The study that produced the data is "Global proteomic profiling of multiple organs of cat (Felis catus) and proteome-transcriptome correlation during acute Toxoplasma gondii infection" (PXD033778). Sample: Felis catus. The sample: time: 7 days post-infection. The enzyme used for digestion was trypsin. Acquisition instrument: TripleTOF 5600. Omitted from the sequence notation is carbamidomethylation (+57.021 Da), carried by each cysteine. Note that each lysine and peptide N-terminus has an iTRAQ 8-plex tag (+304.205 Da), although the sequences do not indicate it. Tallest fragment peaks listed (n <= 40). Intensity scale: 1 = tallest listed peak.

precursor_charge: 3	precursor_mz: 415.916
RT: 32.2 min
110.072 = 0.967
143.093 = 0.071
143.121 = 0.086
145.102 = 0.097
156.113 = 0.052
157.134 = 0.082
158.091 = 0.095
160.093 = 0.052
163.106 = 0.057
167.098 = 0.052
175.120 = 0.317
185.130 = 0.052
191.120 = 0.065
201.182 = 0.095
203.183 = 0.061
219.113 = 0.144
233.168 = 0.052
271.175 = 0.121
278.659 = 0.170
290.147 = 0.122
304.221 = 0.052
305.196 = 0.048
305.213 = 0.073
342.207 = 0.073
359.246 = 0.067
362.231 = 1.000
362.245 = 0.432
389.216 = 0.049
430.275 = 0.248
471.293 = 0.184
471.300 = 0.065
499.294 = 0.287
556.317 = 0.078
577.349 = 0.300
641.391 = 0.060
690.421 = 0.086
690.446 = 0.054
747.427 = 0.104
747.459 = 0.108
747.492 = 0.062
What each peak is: 175.120 y1; 359.246 y3; 430.275 y4; 577.349 y5; 690.421 y6; 747.459 y7; 362.231 b1; 499.294 b2; 556.317 b3; 278.659 b3++; 158.091 y1-NH3; 271.175 y2-NH3; 342.207 y3-NH3; 471.300 a2; 157.134 int. AL-CO; 185.130 int. AL; 191.120 int. FA-CO; 219.113 int. FA; 110.072 imm(H); 305.213 cleaved tag
Assignment: GHGLFAALR
Estimated probability: 99%
Modified residues: only the fixed ones
Molecular formula: C50[13C]7H92N17[15N]O13
Calculated monoisotopic mass: 1244.7296 Da
Share of listed intensity explained: 71%
Cleavages seen: 7 of 8
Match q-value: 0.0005
Observed mass: 1244.726 Da